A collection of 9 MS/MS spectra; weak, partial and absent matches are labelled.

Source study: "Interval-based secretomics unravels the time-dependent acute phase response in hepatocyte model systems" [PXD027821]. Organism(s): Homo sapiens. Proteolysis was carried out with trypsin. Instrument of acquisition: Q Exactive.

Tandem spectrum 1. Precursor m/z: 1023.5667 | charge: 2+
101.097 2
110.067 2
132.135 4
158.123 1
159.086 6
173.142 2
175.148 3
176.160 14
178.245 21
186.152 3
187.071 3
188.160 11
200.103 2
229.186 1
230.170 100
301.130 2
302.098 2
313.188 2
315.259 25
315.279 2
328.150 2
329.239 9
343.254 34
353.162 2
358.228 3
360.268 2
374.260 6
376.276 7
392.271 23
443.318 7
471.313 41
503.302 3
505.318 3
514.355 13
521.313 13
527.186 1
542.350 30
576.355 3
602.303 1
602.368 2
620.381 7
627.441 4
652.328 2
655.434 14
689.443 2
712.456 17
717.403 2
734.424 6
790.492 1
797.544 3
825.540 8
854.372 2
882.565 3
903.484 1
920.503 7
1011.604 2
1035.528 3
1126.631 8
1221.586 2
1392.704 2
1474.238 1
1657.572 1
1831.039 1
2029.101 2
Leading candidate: no peptide assigned

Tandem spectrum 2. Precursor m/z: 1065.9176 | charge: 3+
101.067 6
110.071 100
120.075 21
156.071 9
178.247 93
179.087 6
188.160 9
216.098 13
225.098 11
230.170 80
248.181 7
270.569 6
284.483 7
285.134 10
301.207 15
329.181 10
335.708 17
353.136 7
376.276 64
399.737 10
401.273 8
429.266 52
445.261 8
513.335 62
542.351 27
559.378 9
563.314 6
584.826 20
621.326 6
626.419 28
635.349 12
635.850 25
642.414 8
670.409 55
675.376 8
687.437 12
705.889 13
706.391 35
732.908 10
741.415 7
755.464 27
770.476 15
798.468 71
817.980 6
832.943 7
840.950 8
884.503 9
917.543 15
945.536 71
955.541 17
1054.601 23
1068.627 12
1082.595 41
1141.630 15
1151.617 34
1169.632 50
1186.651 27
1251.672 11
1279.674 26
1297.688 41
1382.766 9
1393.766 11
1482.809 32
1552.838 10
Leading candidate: (tmt)-AQIQQFHSQIAAQTSASVLAEELHK(tmt) as its M+2 isotope
Chance of being right: 99%
Modifications: a TMT 6/10/11-plex tag on the N-terminus and a TMT 6/10/11-plex tag on K25
From protein: Kinectin (KTN1, Q86UP2)
Location: 583-607
Assignments:
101.067 6 unassigned
110.071 100 imm. H
120.075 21 unassigned
156.071 9 unassigned
178.247 93 unassigned
179.087 6 unassigned
188.160 9 unassigned
216.098 13 int. SQ
225.098 11 int. HS
230.170 80 whole tag
248.181 7 unassigned
270.569 6 unassigned
284.483 7 unassigned
285.134 10 int. FH
301.207 15 b1
329.181 10 int. SQI
335.708 17 unassigned
353.136 7 unassigned
376.276 64 y1
399.737 10 unassigned
401.273 8 a2
429.266 52 b2
445.261 8 unassigned
513.335 62 y2
542.351 27 b3
559.378 9 unassigned
563.314 6 unassigned
584.826 20 unassigned
621.326 6 unassigned
626.419 28 y3
635.349 12 unassigned
635.850 25 unassigned
642.414 8 a4
670.409 55 b4
675.376 8 unassigned
687.437 12 unassigned
705.889 13 b10++
706.391 35 b10++ isotope
732.908 10 unassigned
741.415 7 b11++
755.464 27 y4
770.476 15 a5
798.468 71 b5
817.980 6 unassigned
832.943 7 unassigned
840.950 8 b13++
884.503 9 y5
917.543 15 a6
945.536 71 b6
955.541 17 y6
1054.601 23 a7
1068.627 12 y7
1082.595 41 b7
1141.630 15 a8
1151.617 34 b8-H2O
1169.632 50 b8
1186.651 27 unassigned
1251.672 11 unassigned
1279.674 26 b9-H2O
1297.688 41 b9
1382.766 9 unassigned
1393.766 11 unassigned
1482.809 32 unassigned
1552.838 10 b12

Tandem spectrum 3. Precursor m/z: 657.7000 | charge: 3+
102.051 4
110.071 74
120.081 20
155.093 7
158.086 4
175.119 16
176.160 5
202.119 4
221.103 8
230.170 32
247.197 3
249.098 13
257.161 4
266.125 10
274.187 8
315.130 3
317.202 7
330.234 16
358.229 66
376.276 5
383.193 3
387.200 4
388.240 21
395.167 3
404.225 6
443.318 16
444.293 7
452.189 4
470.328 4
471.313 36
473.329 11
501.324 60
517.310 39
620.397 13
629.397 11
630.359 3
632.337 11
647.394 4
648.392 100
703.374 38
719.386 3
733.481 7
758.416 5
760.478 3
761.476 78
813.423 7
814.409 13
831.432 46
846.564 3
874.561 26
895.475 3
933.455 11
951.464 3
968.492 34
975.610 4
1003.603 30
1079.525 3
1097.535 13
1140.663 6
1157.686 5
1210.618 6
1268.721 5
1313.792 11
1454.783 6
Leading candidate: no confident match

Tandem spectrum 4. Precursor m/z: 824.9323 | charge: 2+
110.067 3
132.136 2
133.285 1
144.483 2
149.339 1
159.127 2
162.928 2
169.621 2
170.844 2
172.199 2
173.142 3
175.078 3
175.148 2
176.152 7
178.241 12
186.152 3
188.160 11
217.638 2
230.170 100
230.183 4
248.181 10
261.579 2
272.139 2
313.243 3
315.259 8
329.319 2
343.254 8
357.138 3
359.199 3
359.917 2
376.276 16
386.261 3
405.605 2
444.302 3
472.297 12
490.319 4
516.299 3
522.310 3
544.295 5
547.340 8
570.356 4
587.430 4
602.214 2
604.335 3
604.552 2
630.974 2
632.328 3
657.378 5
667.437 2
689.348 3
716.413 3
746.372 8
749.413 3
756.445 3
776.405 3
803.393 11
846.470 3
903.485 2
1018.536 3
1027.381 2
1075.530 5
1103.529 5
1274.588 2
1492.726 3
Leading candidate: (tmt)-LEC(cam)GGGPW(ox)GNK(tmt)
Chance of being right: 75%
Assignments:
110.067 3 unassigned
132.136 2 unassigned
133.285 1 unassigned
144.483 2 unassigned
149.339 1 unassigned
159.127 2 unassigned
162.928 2 unassigned
169.621 2 unassigned
170.844 2 unassigned
172.199 2 unassigned
173.142 3 unassigned
175.078 3 unassigned
175.148 2 unassigned
176.152 7 unassigned
178.241 12 unassigned
186.152 3 unassigned
188.160 11 unassigned
217.638 2 unassigned
230.170 100 whole tag
230.183 4 unassigned
248.181 10 unassigned
261.579 2 unassigned
272.139 2 unassigned
313.243 3 unassigned
315.259 8 a1
329.319 2 unassigned
343.254 8 b1
357.138 3 unassigned
359.199 3 unassigned
359.917 2 unassigned
376.276 16 y1
386.261 3 unassigned
405.605 2 unassigned
444.302 3 a2
472.297 12 b2
490.319 4 y2
516.299 3 unassigned
522.310 3 unassigned
544.295 5 unassigned
547.340 8 y3
570.356 4 unassigned
587.430 4 unassigned
602.214 2 unassigned
604.335 3 a3
604.552 2 unassigned
630.974 2 unassigned
632.328 3 b3
657.378 5 unassigned
667.437 2 unassigned
689.348 3 b4
716.413 3 unassigned
746.372 8 b5
749.413 3 y4
756.445 3 unassigned
776.405 3 unassigned
803.393 11 b6
846.470 3 y5
903.485 2 y6
1018.536 3 unassigned
1027.381 2 unassigned
1075.530 5 unassigned
1103.529 5 unassigned
1274.588 2 unassigned
1492.726 3 unassigned

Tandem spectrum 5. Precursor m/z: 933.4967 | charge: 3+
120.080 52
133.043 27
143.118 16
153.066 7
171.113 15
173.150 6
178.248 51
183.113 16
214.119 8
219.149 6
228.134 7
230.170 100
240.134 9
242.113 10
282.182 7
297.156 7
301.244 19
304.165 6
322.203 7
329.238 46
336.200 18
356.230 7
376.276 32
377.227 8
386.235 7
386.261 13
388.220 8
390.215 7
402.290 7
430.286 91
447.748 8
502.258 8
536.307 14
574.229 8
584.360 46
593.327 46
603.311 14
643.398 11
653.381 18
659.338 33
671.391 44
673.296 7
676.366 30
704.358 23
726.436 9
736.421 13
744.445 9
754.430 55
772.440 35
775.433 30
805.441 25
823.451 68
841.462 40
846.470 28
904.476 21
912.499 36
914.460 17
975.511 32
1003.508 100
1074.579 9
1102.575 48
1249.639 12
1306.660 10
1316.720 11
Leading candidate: (tmt)-VTPGSTC(cam)AVFGLGGVGLSAIMGC(cam)K(tmt) as its M+1 isotope
Chance of being right: 99%
Modifications: a TMT 6/10/11-plex tag on the N-terminus, carbamidomethylation on C7, carbamidomethylation on C23 and a TMT 6/10/11-plex tag on K24
From protein: Alcohol dehydrogenase 1A (ADH1A, P07327)
Location: 190-213
Assignments:
120.080 52 imm. F
133.043 27 imm. C(cam)
143.118 16 int. AV-CO
153.066 7 unassigned
171.113 15 int. AV
173.150 6 unassigned
178.248 51 unassigned
183.113 16 unassigned
214.119 8 int. GGV
219.149 6 unassigned
228.134 7 int. GLG
230.170 100 whole tag
240.134 9 unassigned
242.113 10 int. PGS
282.182 7 unassigned
297.156 7 unassigned
301.244 19 a1
304.165 6 int. VFG
322.203 7 unassigned
329.238 46 b1
336.200 18 unassigned
356.230 7 unassigned
376.276 32 y1
377.227 8 unassigned
386.235 7 unassigned
386.261 13 unassigned
388.220 8 unassigned
390.215 7 unassigned
402.290 7 a2
430.286 91 b2
447.748 8 unassigned
502.258 8 unassigned
536.307 14 y2
574.229 8 int. PGSTC(cam)A
584.360 46 b4
593.327 46 y3
603.311 14 unassigned
643.398 11 a5
653.381 18 b5-H2O
659.338 33 unassigned
671.391 44 b5
673.296 7 unassigned
676.366 30 unassigned
704.358 23 unassigned
726.436 9 unassigned
736.421 13 unassigned
744.445 9 a6
754.430 55 b6-H2O
772.440 35 b6
775.433 30 unassigned
805.441 25 unassigned
823.451 68 unassigned
841.462 40 unassigned
846.470 28 unassigned
904.476 21 unassigned
912.499 36 unassigned
914.460 17 b7-H2O
975.511 32 a8
1003.508 100 b8
1074.579 9 a9
1102.575 48 b9
1249.639 12 b10
1306.660 10 b11
1316.720 11 unassigned

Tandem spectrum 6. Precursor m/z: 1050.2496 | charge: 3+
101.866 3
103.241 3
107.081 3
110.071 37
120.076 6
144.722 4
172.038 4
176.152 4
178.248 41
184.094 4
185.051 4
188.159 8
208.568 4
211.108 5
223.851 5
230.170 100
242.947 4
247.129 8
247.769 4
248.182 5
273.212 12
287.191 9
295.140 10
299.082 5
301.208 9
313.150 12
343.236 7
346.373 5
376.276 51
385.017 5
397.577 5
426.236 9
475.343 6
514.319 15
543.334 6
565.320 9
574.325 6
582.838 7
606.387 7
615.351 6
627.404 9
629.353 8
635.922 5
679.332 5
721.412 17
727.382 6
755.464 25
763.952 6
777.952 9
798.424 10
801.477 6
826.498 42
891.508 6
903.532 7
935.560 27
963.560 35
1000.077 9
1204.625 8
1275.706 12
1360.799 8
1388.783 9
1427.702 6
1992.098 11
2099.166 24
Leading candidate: (tmt)-GVQIQAHPSQLVLTLEGEDLGELDK(tmt) as its M+1 isotope
Chance of being right: 99%
Modifications: a TMT 6/10/11-plex tag on the N-terminus and a TMT 6/10/11-plex tag on K25
From protein: Calsyntenin-1 (CLSTN1, O94985)
Location: 576-600
Assignments:
101.866 3 unassigned
103.241 3 unassigned
107.081 3 unassigned
110.071 37 imm. H
120.076 6 unassigned
144.722 4 unassigned
172.038 4 unassigned
176.152 4 unassigned
178.248 41 unassigned
184.094 4 unassigned
185.051 4 unassigned
188.159 8 unassigned
208.568 4 unassigned
211.108 5 unassigned
223.851 5 unassigned
230.170 100 whole tag
242.947 4 unassigned
247.129 8 unassigned
247.769 4 unassigned
248.182 5 unassigned
273.212 12 unassigned
287.191 9 b1
295.140 10 int. PSQ-H2O
299.082 5 unassigned
301.208 9 unassigned
313.150 12 int. PSQ
343.236 7 unassigned
346.373 5 unassigned
376.276 51 y1
385.017 5 unassigned
397.577 5 unassigned
426.236 9 int. PSQL
475.343 6 unassigned
514.319 15 b3
543.334 6 unassigned
565.320 9 b9-H2O++
574.325 6 b9++
582.838 7 unassigned
606.387 7 unassigned
615.351 6 unassigned
627.404 9 b4
629.353 8 b10-H2O++
635.922 5 unassigned
679.332 5 unassigned
721.412 17 unassigned
727.382 6 unassigned
755.464 25 b5
763.952 6 unassigned
777.952 9 unassigned
798.424 10 unassigned
801.477 6 unassigned
826.498 42 b6
891.508 6 unassigned
903.532 7 y6
935.560 27 a7
963.560 35 b7
1000.077 9 unassigned
1204.625 8 y9
1275.706 12 b10
1360.799 8 a11
1388.783 9 b11
1427.702 6 unassigned
1992.098 11 unassigned
2099.166 24 unassigned

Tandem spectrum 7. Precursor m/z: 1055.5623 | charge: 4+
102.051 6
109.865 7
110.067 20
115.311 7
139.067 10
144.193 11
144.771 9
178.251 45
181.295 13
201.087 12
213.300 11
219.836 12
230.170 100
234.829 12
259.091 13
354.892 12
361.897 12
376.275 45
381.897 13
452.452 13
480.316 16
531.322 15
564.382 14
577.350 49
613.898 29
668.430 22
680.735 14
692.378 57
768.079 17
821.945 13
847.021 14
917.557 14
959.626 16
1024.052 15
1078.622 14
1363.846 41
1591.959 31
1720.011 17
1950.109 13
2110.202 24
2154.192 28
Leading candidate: (tmt)-TIGTK(tmt)PVAHIDQFTADM(ox)LGSAELAEEVNLN(deam)GSGK(tmt) as its M+1 isotope
Chance of being right: 90%
Modifications: a TMT 6/10/11-plex tag on the N-terminus, a TMT 6/10/11-plex tag on K5, oxidation on M17, deamidation on N30 and a TMT 6/10/11-plex tag on K34
From protein: T-complex protein 1 subunit delta (CCT4, P50991)
Location: 339-372
Assignments:
102.051 6 unassigned
109.865 7 unassigned
110.067 20 unassigned
115.311 7 unassigned
139.067 10 unassigned
144.193 11 unassigned
144.771 9 unassigned
178.251 45 unassigned
181.295 13 unassigned
201.087 12 int. AE
213.300 11 unassigned
219.836 12 unassigned
230.170 100 whole tag
234.829 12 unassigned
259.091 13 int. EE
354.892 12 unassigned
361.897 12 unassigned
376.275 45 y1
381.897 13 unassigned
452.452 13 unassigned
480.316 16 b5++
531.322 15 b11+++
564.382 14 unassigned
577.350 49 y4
613.898 29 b8++
668.430 22 unassigned
680.735 14 unassigned
692.378 57 y5
768.079 17 unassigned
821.945 13 unassigned
847.021 14 unassigned
917.557 14 unassigned
959.626 16 b5
1024.052 15 unassigned
1078.622 14 unassigned
1363.846 41 b9
1591.959 31 b11
1720.011 17 b12
1950.109 13 b14-H2O
2110.202 24 unassigned
2154.192 28 b16

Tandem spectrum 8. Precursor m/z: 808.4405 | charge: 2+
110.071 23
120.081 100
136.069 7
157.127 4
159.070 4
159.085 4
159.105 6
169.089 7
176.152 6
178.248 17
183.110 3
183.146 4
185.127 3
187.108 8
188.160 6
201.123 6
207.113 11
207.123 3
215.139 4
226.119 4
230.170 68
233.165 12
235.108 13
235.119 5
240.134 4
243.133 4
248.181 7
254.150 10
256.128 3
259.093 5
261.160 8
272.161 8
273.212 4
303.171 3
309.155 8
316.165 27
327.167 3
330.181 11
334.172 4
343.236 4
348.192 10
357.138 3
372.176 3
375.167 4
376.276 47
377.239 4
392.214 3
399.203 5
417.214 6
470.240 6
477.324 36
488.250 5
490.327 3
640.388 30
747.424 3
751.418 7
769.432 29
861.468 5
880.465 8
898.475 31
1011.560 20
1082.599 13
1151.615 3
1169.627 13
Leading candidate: VSFLSALEEYTK(tmt)
Chance of being right: 99%
Modifications: a TMT 6/10/11-plex tag on K12
Precursor error: -2.7 ppm
From protein: Apolipoprotein A-I (APOA1, P02647)
Location: 251-262
Assignments:
110.071 23 unassigned
120.081 100 imm. F
136.069 7 unassigned
157.127 4 unassigned
159.070 4 unassigned
159.085 4 unassigned
159.105 6 unassigned
169.089 7 unassigned
176.152 6 unassigned
178.248 17 unassigned
183.110 3 unassigned
183.146 4 unassigned
185.127 3 int. AL
187.108 8 b2
188.160 6 unassigned
201.123 6 int. LS
207.113 11 int. SF-CO
207.123 3 unassigned
215.139 4 int. LE-CO
226.119 4 unassigned
230.170 68 whole tag
233.165 12 int. FL-CO
235.108 13 int. SF
235.119 5 unassigned
240.134 4 unassigned
243.133 4 int. LE
248.181 7 unassigned
254.150 10 int. LSA-H2O
256.128 3 unassigned
259.093 5 int. EE
261.160 8 int. FL
272.161 8 int. LSA
273.212 4 unassigned
303.171 3 unassigned
309.155 8 unassigned
316.165 27 b3-H2O
327.167 3 unassigned
330.181 11 int. SFL-H2O
334.172 4 b3
343.236 4 unassigned
348.192 10 int. SFL
357.138 3 unassigned
372.176 3 int. LEE
375.167 4 unassigned
376.276 47 y1
377.239 4 unassigned
392.214 3 unassigned
399.203 5 unassigned
417.214 6 unassigned
470.240 6 unassigned
477.324 36 y2
488.250 5 unassigned
490.327 3 unassigned
640.388 30 y3
747.424 3 unassigned
751.418 7 y4-H2O
769.432 29 y4
861.468 5 unassigned
880.465 8 y5-H2O
898.475 31 y5
1011.560 20 y6
1082.599 13 y7
1151.615 3 y8-H2O
1169.627 13 y8

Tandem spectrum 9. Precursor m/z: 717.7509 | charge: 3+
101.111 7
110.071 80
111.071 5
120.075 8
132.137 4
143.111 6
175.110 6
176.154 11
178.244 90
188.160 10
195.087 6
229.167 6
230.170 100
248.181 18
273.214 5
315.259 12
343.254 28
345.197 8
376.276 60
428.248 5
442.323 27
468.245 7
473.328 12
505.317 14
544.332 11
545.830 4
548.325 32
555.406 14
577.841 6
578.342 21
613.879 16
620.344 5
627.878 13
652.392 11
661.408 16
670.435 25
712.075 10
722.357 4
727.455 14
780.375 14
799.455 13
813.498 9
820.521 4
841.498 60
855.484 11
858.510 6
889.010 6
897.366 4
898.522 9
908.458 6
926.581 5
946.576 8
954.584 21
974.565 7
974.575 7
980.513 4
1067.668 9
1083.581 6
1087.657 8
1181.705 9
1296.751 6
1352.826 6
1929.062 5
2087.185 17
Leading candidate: (tmt)-LVLDGNLLNNHGLGDK(tmt) as its M+1 isotope
Chance of being right: 99%
Modifications: a TMT 6/10/11-plex tag on the N-terminus and a TMT 6/10/11-plex tag on K16
From protein: Leucine-rich repeat transmembrane protein FLRT3 (FLRT3, Q9NZU0)
Location: 204-219
Assignments:
101.111 7 unassigned
110.071 80 imm. H
111.071 5 unassigned
120.075 8 unassigned
132.137 4 unassigned
143.111 6 unassigned
175.110 6 unassigned
176.154 11 unassigned
178.244 90 unassigned
188.160 10 unassigned
195.087 6 int. HG
229.167 6 unassigned
230.170 100 whole tag
248.181 18 unassigned
273.214 5 unassigned
315.259 12 a1
343.254 28 b1
345.197 8 unassigned
376.276 60 y1
428.248 5 y6++
442.323 27 b2
468.245 7 unassigned
473.328 12 unassigned
505.317 14 unassigned
544.332 11 unassigned
545.830 4 unassigned
548.325 32 y3
555.406 14 b3
577.841 6 unassigned
578.342 21 unassigned
613.879 16 unassigned
620.344 5 unassigned
627.878 13 unassigned
652.392 11 unassigned
661.408 16 y4
670.435 25 b4
712.075 10 unassigned
722.357 4 unassigned
727.455 14 b5
780.375 14 unassigned
799.455 13 unassigned
813.498 9 a6
820.521 4 unassigned
841.498 60 b6
855.484 11 y6
858.510 6 unassigned
889.010 6 unassigned
897.366 4 unassigned
898.522 9 unassigned
908.458 6 unassigned
926.581 5 a7
946.576 8 unassigned
954.584 21 b7
974.565 7 unassigned
974.575 7 unassigned
980.513 4 unassigned
1067.668 9 b8
1083.581 6 y8
1087.657 8 unassigned
1181.705 9 b9
1296.751 6 unassigned
1352.826 6 unassigned
1929.062 5 unassigned
2087.185 17 unassigned